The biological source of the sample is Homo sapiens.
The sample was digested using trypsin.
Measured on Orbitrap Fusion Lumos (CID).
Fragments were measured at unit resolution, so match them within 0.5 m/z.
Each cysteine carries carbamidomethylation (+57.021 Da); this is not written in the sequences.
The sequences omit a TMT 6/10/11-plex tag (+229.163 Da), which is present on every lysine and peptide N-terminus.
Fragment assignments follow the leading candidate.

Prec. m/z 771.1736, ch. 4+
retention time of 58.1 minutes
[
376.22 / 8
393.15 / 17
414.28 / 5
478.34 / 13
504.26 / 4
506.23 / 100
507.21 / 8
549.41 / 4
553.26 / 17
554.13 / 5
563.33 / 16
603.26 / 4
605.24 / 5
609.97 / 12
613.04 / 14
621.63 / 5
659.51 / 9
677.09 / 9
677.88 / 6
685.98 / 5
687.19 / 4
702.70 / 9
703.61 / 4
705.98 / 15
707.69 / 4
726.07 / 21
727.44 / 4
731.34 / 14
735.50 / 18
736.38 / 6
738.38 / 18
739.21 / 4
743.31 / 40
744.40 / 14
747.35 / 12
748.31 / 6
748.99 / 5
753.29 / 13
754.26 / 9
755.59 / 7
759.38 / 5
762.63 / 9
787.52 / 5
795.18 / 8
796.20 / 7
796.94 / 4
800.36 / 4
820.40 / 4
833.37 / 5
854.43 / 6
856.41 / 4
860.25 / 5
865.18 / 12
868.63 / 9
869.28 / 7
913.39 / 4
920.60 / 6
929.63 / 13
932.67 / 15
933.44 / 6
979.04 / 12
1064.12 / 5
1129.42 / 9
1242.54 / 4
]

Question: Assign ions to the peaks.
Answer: 376.22 y1 +K, 929.63 y5, 868.63 y12 2+, 393.15 b1 +Y, 833.37 b5, 920.60 b6 +S, 747.35 b11 2+, 603.26 b3-H2O, 609.97 y7 2+ or b9 2+, 659.51 y8 2+ or y3-NH3, 738.38 y10 2+ or b11-H2O 2+, 932.67 y13 2+ or b15 2+

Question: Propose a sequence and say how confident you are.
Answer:
* YDLLVSNAIQFLASVCERPHYK: 99%

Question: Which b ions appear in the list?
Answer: b1, b5, b6 and b11.

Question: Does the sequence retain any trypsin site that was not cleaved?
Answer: The peptide contains none.